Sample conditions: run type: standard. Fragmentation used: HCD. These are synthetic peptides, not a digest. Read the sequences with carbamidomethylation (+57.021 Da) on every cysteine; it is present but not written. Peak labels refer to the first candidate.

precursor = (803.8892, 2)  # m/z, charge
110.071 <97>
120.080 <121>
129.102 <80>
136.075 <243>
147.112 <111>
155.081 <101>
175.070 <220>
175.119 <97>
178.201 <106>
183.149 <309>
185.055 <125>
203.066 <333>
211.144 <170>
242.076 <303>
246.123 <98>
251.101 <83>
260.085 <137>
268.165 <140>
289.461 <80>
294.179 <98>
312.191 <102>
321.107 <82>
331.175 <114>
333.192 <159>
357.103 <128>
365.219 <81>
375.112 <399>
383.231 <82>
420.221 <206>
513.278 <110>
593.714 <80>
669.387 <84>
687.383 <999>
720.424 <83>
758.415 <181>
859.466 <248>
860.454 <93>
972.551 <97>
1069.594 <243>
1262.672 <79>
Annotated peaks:
147.112	y1
333.192	y2
420.221	y3
687.383	y6
758.415	y7
859.466	y8
972.551	y9
1069.594	y10
203.066	b2
260.085	b3
375.112	b4
129.102	y1-H2O
185.055	b2-H2O
242.076	b3-H2O
357.103	b4-H2O
175.070	a2
155.081	internal-PG
183.149	internal-PL-CO
211.144	internal-PL
268.165	internal-PGL
294.179	internal-PLT-H2O
312.191	internal-PLT
136.075	immonium Y
Candidates, best first:
- DSGDYPLTAPGLSWK, 0.99
Modifications: none
Error: -2.3 ppm
Explained intensity: 77%
Residues the ladder does not order: D1-S2, P10-L12